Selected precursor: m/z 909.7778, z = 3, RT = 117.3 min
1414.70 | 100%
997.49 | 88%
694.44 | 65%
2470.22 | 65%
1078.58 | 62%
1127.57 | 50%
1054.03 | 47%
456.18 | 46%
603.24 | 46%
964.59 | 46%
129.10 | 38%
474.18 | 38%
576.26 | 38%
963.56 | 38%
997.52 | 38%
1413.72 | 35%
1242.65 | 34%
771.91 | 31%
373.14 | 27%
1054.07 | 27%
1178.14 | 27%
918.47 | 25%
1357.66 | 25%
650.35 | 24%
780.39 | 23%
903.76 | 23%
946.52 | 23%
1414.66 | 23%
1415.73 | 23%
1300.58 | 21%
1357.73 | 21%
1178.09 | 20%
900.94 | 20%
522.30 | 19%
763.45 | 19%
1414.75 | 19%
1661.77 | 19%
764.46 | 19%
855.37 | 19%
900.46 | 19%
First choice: [+42.0106]-SQDTFLSAFENIDRDHDGVIHIR (strong, 90%)
PTMs: acetylation on the N-terminus; Explained intensity: 42%; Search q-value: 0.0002; Source protein: Tegumental protein (D915_005062, A0A4E0R6U0); Residues: 2-24; Neutral mass: 2726.312 Da; Residues the ladder does not order: S1-Q2, S7-A8, F9-E10, N11-D15, H16-D17, G18-R23
Assigned peaks:
1414.70 | 100% [n/a]
997.49 | 88% [y17++]
694.44 | 65% [y6+]
2470.22 | 65% [y21+]
1078.58 | 62% [n/a]
1127.57 | 50% [y19++]
1054.03 | 47% [y18++]
456.18 | 46% [b4-H2O+]
603.24 | 46% [b5-H2O+]
964.59 | 46% [n/a]
129.10 | 38% [n/a]
474.18 | 38% [b4+]
576.26 | 38% [n/a]
963.56 | 38% [n/a]
997.52 | 38% [n/a]
1413.72 | 35% [n/a]
1242.65 | 34% [n/a]
771.91 | 31% [n/a]
373.14 | 27% [b3+]
1054.07 | 27% [n/a]
1178.14 | 27% [n/a]
918.47 | 25% [y15++]
1357.66 | 25% [n/a]
650.35 | 24% [n/a]
780.39 | 23% [y13++]
903.76 | 23% [parent-H2O+++]
946.52 | 23% [y8+]
1414.66 | 23% [n/a]
1415.73 | 23% [n/a]
1300.58 | 21% [n/a]
1357.73 | 21% [n/a]
1178.09 | 20% [y20++]
900.94 | 20% [n/a]
522.30 | 19% [n/a]
763.45 | 19% [n/a]
1414.75 | 19% [n/a]
1661.77 | 19% [n/a]
764.46 | 19% [n/a]
855.37 | 19% [n/a]
900.46 | 19% [n/a]

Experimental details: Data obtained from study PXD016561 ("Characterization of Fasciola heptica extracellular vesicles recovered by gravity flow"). Sample from Fasciola hepatica. Proteins were subjected to digestion with trypsin.